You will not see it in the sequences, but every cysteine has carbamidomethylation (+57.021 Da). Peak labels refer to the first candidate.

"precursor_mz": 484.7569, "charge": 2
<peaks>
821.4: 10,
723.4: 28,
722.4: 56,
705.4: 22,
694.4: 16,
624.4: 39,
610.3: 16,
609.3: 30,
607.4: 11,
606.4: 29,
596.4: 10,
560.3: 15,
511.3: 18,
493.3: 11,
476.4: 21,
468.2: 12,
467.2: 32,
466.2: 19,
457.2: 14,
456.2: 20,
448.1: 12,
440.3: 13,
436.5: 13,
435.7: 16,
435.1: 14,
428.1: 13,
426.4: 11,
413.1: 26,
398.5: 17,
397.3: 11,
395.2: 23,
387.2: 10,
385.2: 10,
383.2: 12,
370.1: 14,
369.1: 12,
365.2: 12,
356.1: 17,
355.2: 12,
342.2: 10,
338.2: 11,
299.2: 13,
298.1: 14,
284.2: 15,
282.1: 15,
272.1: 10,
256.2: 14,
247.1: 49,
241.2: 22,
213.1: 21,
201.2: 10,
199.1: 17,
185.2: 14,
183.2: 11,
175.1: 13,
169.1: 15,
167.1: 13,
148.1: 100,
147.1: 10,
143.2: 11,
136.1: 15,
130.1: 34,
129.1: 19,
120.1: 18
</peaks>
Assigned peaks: y1 = 175.1, b2 = 247.1, y2 = 272.1, b3-H2O = 342.2, y3-H3PO4 = 355.2, y4-H3PO4 = 511.3, y4 = 609.3, y4 iso1 = 610.3, y5-H3PO4 = 624.4, y5 = 722.4, y6 = 821.4
Call: FVIRT(ph)PR - 0.85; or FVIT(ph)PRR - 0.05
Modifications: phosphorylation on T5; Theoretical neutral mass: 967.5005 Da; Error: -1.2 ppm; Matched intensity: 22%; Cleavages seen: 5 of 6; Stretches of unproven order: R4-T5

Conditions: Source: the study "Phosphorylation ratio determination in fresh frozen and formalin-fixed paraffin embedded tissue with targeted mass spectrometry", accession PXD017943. The analysed material came from Homo sapiens. Sample conditions: material: fresh frozen brain tissue; clinical group: normal brain. Run on Orbitrap Fusion Lumos. Fragment tolerance: 0.5 m/z.